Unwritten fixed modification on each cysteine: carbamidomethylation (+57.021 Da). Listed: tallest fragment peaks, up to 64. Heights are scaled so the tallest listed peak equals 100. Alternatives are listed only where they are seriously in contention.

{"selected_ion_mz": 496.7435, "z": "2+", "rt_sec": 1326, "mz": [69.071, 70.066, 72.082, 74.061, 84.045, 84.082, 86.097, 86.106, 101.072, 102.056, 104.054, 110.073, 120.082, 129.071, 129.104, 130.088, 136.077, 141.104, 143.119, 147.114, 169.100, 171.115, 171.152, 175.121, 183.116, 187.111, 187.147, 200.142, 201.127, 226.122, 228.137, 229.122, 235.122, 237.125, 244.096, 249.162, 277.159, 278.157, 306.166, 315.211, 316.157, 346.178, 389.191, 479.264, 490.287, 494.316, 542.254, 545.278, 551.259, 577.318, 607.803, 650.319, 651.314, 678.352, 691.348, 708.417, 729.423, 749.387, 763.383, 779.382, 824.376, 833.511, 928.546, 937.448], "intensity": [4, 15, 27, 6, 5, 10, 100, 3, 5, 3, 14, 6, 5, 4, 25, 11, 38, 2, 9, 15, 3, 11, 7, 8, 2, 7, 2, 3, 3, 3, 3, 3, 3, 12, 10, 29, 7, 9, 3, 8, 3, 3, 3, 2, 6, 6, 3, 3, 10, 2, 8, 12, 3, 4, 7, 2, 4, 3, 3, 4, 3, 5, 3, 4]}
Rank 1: AGDVCAIMR
Estimated confidence: likely
Neutral mass: 991.472 Da
Assigned peaks: 72.082 imm V, 86.097 imm L/I, 101.072 a2, 104.054 imm M, 175.121 y1, 244.096 b3, 306.166 y2, 490.287 y4, 650.319 y5, 749.387 y6

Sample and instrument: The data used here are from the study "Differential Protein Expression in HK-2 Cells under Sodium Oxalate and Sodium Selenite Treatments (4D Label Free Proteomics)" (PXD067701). The sample originates from Homo sapiens. Human proximal tubular HK-2 cells were exposed to sodium oxalate (with sodium selenite also studied) to investigate oxalate-induced injury and ferroptosis by label-free proteomics. These runs hold untreated HK-2 cells and sodium oxalate-treated cells, three replicates each. Recorded for this sample: strain: HK-2; material: cells. Protein digestion was performed with trypsin. Instrument: Q Exactive; fragmentation: HCD.